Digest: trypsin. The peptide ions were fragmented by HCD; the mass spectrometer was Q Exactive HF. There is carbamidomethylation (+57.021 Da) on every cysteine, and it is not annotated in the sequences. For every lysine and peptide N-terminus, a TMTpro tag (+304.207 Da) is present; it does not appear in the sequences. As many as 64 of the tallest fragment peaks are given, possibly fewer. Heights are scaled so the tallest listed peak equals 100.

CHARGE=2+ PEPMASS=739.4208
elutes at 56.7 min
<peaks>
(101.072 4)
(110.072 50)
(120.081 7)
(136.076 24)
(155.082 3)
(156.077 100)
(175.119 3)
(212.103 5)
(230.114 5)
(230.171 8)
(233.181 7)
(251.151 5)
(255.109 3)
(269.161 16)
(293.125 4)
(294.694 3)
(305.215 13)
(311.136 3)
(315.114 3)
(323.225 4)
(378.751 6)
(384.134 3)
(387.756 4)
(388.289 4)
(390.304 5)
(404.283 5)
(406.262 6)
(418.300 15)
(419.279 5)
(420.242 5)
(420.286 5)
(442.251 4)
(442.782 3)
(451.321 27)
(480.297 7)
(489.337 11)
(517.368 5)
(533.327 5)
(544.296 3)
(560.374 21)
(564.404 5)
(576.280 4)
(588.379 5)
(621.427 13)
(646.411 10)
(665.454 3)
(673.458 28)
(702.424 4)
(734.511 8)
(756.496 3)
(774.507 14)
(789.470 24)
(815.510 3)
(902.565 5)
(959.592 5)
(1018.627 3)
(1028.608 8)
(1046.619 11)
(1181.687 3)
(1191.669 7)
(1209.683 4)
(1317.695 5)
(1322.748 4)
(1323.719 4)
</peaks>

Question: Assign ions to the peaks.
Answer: 156.077 is y1 +H | 269.161 is y2 +L | 576.280 is y5 +GSY | 418.300 is b1 +L | 489.337 is b2 +A | 560.374 is b3 +A | 673.458 is b4 +L | 774.507 is b5 +T | 902.565 is b6 +Q | 959.592 is b7 +G | 1046.619 is b8 +S | 1209.683 is b9 +Y | 251.151 is y2-H2O | 756.496 is b5-H2O | 1028.608 is b8-H2O | 1191.669 is b9-H2O | 390.304 is a1 | 1018.627 is a8 | 1181.687 is a9 | 212.103 is internal TQ-H2O | 230.114 is internal TQ | 101.072 is Q immonium | 110.072 is H immonium | 136.076 is Y immonium | 305.215 is cleaved tag

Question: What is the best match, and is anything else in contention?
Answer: LAALTQGSYLH (prob. 0.99)